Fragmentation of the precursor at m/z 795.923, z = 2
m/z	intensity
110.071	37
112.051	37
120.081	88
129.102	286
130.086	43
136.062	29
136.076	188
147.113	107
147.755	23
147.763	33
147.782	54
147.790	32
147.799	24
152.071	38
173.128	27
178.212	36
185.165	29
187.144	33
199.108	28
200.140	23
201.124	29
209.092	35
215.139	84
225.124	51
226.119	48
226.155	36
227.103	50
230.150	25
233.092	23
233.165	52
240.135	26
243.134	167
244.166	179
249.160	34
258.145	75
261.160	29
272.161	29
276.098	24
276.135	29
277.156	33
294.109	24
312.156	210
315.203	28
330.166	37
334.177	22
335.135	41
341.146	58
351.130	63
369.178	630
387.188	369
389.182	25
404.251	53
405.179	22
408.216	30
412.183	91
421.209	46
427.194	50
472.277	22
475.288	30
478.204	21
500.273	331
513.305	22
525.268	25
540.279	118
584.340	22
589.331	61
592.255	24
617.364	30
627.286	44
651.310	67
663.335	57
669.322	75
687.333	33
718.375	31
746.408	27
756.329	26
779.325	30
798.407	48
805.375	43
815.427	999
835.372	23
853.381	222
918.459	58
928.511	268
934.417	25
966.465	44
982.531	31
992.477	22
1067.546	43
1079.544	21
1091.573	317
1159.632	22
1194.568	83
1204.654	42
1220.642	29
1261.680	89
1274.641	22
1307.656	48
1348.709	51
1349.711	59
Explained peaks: none made
Candidate: no confident match
Neutral mass: 1589.831 Da

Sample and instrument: The sample derives from Borreliella burgdorferi.